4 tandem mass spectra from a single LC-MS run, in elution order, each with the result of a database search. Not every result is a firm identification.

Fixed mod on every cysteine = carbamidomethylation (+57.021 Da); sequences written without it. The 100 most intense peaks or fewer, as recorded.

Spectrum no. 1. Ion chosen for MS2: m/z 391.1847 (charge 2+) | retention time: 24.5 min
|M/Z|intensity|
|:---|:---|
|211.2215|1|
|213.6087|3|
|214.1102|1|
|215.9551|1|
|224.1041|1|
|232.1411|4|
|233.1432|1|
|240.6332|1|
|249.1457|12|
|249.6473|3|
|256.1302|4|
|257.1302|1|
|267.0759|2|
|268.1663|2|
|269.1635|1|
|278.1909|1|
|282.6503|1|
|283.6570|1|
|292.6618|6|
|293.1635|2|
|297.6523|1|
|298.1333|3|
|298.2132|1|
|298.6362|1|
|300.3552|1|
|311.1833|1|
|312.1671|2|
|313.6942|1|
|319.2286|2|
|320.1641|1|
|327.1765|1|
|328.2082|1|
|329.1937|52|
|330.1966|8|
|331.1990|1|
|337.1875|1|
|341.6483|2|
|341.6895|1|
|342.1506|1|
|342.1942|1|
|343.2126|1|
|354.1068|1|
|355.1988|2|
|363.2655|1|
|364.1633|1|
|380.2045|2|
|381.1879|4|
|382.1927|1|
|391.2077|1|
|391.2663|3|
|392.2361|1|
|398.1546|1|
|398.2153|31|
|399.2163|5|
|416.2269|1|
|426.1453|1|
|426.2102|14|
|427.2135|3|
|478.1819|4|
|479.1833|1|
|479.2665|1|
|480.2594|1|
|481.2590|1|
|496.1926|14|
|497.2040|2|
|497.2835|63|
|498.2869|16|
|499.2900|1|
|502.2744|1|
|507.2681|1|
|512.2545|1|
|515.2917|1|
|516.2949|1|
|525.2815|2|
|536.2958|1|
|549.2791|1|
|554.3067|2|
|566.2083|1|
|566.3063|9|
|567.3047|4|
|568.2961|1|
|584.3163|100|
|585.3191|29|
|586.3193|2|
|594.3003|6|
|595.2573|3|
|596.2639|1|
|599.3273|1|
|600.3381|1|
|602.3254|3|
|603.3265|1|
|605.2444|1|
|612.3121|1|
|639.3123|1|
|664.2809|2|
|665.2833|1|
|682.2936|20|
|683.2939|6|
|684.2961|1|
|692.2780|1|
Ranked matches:
  VSVS[Phospho]PGR (prob. 99%)
Elemental formula: C29H53N10O13P | Observed mass: 780.355 Da
Ions assigned: 232.1411 [y2], 329.1937 [y3], 496.1926 [y4], 595.2573 [y5], 298.1333 [y5^2], 682.2936 [y6], 341.6483 [y6^2], 311.1833 [y3-H2O], 312.1671 [y3-NH3], 398.2153 [y4-H3PO4], 478.1819 [y4-H2O], 497.2835 [y5-H3PO4], 249.1457 [y5-H3PO4^2], 584.3163 [y6-H3PO4], 664.2809 [y6-H2O], 292.6618 [y6-H3PO4^2], 268.1663 [b3-H2O], 355.1988 [b4-H3PO4], 342.1942 [precursor-H3PO4^2], 267.0759 [internal-VS[Phospho]], 354.1068 [internal-SVS[Phospho]], 233.1432 [y2 iso1], 249.6473 [y5-H3PO4^2 iso1], 293.1635 [y6-H3PO4^2 iso1], 298.6362 [y5^2 iso1], 330.1966 [y3 iso1], 331.1990 [y3 iso2], 342.1506 [y6^2 iso1], 399.2163 [y4-H3PO4 iso1], 479.1833 [y4-H2O iso1], 498.2869 [y5-H3PO4 iso1], 499.2900 [y5-H3PO4 iso2], 585.3191 [y6-H3PO4 iso1], 586.3193 [y6-H3PO4 iso2], 596.2639 [y5 iso1], 665.2833 [y6-H2O iso1], 683.2939 [y6 iso1], 684.2961 [y6 iso2]

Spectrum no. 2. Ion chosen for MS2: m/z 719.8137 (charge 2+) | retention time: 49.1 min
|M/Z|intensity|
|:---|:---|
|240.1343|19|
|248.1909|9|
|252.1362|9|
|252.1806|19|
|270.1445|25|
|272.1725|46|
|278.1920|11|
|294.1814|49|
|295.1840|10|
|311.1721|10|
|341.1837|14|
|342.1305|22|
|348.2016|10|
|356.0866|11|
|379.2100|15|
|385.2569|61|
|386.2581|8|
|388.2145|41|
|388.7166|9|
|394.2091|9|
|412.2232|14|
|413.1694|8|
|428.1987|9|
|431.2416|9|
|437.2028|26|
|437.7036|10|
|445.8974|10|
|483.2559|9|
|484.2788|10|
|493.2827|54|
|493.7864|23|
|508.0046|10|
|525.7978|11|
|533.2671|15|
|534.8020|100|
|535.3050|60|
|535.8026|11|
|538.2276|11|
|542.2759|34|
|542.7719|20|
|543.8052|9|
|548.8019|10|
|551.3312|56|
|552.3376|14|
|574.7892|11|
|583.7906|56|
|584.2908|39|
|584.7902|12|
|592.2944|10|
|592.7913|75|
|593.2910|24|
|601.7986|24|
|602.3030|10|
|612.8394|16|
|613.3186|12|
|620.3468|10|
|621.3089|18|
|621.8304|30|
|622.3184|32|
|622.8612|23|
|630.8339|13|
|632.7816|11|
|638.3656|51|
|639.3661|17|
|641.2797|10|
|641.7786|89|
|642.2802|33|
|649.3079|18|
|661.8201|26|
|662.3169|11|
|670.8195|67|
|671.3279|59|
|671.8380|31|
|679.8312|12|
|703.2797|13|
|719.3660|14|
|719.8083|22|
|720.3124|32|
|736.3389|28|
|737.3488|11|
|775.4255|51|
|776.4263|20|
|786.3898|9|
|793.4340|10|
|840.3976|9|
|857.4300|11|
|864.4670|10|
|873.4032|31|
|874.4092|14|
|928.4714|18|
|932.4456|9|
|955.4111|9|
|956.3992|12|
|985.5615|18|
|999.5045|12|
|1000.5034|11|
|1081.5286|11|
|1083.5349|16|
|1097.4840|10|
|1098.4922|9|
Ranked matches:
  SST[Phospho]PLHSPS[Phospho]PIR (prob. 50%)
  S[Phospho]STPLHSPS[Phospho]PIR (prob. 30%)
  SS[Phospho]TPLHSPS[Phospho]PIR (prob. 20%)
The site of the modification is ambiguous.
Observed mass: 1437.613 Da
Ions assigned, assuming the first: 385.2569 [y3], 649.3079 [y5], 736.3389 [y6], 873.4032 [y7], 437.2028 [y7^2], 1083.5349 [y9], 542.2759 [y9^2], 632.7816 [y10^2], 356.0866 [b3], 703.2797 [b6], 551.3312 [y5-H3PO4], 638.3656 [y6-H3PO4], 775.4255 [y7-H3PO4], 388.2145 [y7-H3PO4^2], 428.1987 [y7-H2O^2], 985.5615 [y9-H3PO4], 493.2827 [y9-H3PO4^2], 533.2671 [y9-H2O^2], 583.7906 [y10-H3PO4^2], 956.3992 [b9-H3PO4], 670.8195 [precursor-H3PO4^2], 719.8083 [precursor^2], 348.2016 [internal-PLH], 386.2581 [y3 iso1], 388.7166 [y7-H3PO4^2 iso1], 437.7036 [y7^2 iso1], 493.7864 [y9-H3PO4^2 iso1], 552.3376 [y5-H3PO4 iso1], 584.2908 [y10-H3PO4^2 iso1], 584.7902 [y10-H3PO4^2 iso2], 639.3661 [y6-H3PO4 iso1], 720.3124 [precursor^2 iso1], 737.3488 [y6 iso1], 776.4263 [y7-H3PO4 iso1], 874.4092 [y7 iso1]

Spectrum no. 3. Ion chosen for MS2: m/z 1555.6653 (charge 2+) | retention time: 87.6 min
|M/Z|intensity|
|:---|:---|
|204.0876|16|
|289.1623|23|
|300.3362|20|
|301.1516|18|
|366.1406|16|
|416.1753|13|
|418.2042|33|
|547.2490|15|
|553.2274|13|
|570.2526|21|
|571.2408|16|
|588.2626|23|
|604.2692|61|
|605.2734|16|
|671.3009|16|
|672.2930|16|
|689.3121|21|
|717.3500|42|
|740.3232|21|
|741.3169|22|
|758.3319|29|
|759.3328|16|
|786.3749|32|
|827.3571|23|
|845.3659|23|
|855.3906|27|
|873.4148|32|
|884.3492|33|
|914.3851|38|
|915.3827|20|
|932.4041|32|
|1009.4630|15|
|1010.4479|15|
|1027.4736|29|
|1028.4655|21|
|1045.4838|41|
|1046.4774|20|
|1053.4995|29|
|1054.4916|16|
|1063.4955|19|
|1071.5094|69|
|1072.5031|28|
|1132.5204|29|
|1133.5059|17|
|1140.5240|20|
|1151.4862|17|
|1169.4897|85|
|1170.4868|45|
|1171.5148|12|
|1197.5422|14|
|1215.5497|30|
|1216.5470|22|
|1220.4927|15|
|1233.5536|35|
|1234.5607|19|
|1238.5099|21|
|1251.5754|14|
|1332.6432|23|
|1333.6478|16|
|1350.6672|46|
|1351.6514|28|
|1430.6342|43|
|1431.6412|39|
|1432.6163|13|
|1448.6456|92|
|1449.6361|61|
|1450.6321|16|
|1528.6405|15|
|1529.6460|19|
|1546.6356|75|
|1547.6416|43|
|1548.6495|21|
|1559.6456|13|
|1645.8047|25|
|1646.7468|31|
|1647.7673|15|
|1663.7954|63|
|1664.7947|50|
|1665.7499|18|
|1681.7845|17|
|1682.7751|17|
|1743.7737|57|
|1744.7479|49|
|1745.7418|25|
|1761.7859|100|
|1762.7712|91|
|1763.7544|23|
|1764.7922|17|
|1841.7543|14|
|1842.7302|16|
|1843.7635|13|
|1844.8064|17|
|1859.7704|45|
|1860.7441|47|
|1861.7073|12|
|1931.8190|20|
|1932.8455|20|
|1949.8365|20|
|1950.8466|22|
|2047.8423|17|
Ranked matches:
  NSVDTATSSSLSTPSEPLS[Phospho]PTSS[Phospho]LGEERN (prob. 95%)
Elemental formula: C119H198N34O59P2 | Observed mass: 3109.316 Da
Ions assigned: 289.1623 [y2], 418.2042 [y3], 547.2490 [y4], 604.2692 [y5], 717.3500 [y6], 884.3492 [y7], 1169.4897 [y10], 1546.6356 [y13], 1859.7704 [y16], 2047.8423 [y18], 301.1516 [b3], 416.1753 [b4], 588.2626 [b6], 689.3121 [b7], 1063.4955 [b11], 1251.5754 [b13], 786.3749 [y7-H3PO4], 873.4148 [y8-H3PO4], 1071.5094 [y10-H3PO4], 1151.4862 [y10-H2O], 1238.5099 [y11-H3PO4], 1448.6456 [y13-H3PO4], 1528.6405 [y13-H2O], 1761.7859 [y16-H3PO4], 1841.7543 [y16-H2O], 1842.7302 [y16-NH3], 1949.8365 [y18-H3PO4], 570.2526 [b6-H2O], 571.2408 [b6-NH3], 671.3009 [b7-H2O], 672.2930 [b7-NH3], 758.3319 [b8-H2O], 845.3659 [b9-H2O], 932.4041 [b10-H2O], 1045.4838 [b11-H2O], 1132.5204 [b12-H2O], 1133.5059 [b12-NH3], 1233.5536 [b13-H2O], 605.2734 [y5 iso1], 759.3328 [b8-H2O iso1], 1170.4868 [y10 iso1], 1234.5607 [b13-H2O iso1], 1529.6460 [y13-H2O iso1], 1547.6416 [y13 iso1], 1548.6495 [y13 iso2], 1950.8466 [y18-H3PO4 iso1]

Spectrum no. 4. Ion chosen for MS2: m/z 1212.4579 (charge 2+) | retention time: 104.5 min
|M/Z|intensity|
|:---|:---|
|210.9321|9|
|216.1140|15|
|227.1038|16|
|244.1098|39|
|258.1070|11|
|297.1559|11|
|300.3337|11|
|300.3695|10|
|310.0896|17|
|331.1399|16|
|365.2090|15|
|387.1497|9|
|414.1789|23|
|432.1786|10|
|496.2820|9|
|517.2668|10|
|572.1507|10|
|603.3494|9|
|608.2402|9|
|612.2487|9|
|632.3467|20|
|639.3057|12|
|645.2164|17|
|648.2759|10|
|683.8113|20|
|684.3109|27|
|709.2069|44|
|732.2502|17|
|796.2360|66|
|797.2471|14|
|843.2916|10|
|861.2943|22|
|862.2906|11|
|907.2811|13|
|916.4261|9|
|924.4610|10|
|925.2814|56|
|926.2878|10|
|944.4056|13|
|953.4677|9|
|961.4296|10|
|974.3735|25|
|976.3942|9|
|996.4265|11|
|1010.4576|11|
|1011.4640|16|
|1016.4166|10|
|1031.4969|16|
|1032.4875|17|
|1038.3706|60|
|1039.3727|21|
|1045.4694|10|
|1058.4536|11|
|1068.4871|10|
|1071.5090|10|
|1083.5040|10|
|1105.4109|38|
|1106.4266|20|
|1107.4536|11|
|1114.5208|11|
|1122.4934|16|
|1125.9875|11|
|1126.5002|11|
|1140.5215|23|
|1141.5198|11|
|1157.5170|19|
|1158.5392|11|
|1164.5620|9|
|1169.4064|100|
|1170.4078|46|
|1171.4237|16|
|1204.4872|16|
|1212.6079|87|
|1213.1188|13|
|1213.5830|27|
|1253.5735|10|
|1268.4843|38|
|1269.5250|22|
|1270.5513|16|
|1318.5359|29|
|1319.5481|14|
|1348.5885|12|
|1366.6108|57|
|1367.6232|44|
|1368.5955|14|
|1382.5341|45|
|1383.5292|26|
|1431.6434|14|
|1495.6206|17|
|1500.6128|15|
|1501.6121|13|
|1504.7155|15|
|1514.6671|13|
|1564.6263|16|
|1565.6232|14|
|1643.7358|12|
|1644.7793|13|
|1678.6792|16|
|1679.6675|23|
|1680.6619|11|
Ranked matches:
  GWSTSENS[Phospho]LNVMLESHM[Oxidation]DCM (prob. 85%)
  GWSTS[Phospho]ENSLNVMLESHM[Oxidation]DCM (prob. 5%)
The site of the modification is ambiguous.
Elemental formula: C94H147N26O39PS4 | Observed mass: 2422.901 Da
Ions assigned, assuming the first: 310.0896 [y2], 572.1507 [y4], 709.2069 [y5], 796.2360 [y6], 925.2814 [y7], 1038.3706 [y8], 1169.4064 [y9], 1268.4843 [y10], 1382.5341 [y11], 1495.6206 [y12], 244.1098 [b2], 331.1399 [b3], 645.2164 [y5-CH4SO], 907.2811 [y7-H2O], 974.3735 [y8-CH4SO], 1105.4109 [y9-CH4SO], 1204.4872 [y10-CH4SO], 1564.6263 [y13-H3PO4], 1678.6792 [y14-H3PO4], 414.1789 [b4-H2O], 944.4056 [b9-H3PO4], 1058.4536 [b10-H3PO4], 1157.5170 [b11-H3PO4], 216.1140 [a2], 926.2878 [y7 iso1], 1039.3727 [y8 iso1], 1170.4078 [y9 iso1], 1383.5292 [y11 iso1], 1565.6232 [y13-H3PO4 iso1]

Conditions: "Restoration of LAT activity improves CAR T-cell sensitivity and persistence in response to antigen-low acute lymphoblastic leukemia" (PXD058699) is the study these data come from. The sample derives from Homo sapiens. Sample details: strain: Jurkat (CD22BBz CAR clone) co-incubated with NALM6; material: cells; time: 15 min co-incubation; extract: phosphopeptides (TiO2 and Fe-NTA enrichment); fraction: high pH fraction 11. Enzymatic digestion was performed using trypsin. Spectra were recorded on Q Exactive HF-X using HCD fragmentation.